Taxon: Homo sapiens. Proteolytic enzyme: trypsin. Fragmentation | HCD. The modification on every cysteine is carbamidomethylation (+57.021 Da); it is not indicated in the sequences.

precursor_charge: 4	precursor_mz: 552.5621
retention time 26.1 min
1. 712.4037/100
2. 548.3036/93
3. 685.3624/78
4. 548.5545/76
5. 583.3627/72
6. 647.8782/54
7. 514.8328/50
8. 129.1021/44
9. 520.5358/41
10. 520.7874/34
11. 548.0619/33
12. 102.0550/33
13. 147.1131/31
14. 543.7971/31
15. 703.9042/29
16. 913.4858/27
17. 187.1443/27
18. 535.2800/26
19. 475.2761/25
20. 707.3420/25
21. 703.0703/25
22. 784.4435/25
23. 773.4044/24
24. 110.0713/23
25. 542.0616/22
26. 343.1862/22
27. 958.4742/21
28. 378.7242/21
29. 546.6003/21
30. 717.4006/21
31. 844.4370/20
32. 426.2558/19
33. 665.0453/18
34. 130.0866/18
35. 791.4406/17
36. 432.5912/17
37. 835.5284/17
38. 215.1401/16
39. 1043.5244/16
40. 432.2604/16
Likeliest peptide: TLREQGVEEHETLLLRRK
Posterior probability: 90%
Modifications: none
Precursor error: +0.5 ppm
Matched intensity: 70%
Bond coverage: 7 of 17
Protein: Talin-1 (TLN1, Q9Y490)
Taxon: Homo sapiens
Observed mass: 2206.219 Da
Ions assigned: Imm-E at 102.0550 | Imm-H at 110.0713 | y1-H2O at 129.1021 | y1-NH3 at 130.0866 | y1 at 147.1131 | a2 at 187.1443 | b2 at 215.1401 | b6++ at 343.1862 | y10+++ at 432.2604 | y10+++ M+1 at 432.5912 | y11+++ at 475.2761 | y8++ at 514.8328 | precursor-H2O++++ at 548.0619 | precursor-NH3++++ at 548.3036 | precursor-NH3++++ M+1 at 548.5545 | y9++ at 583.3627 | y10++ at 647.8782 | y16+++ at 665.0453 | b6 at 685.3624 | y11-NH3++ at 703.9042 | y11++ at 712.4037 | b7 at 784.4435 | b8 at 913.4858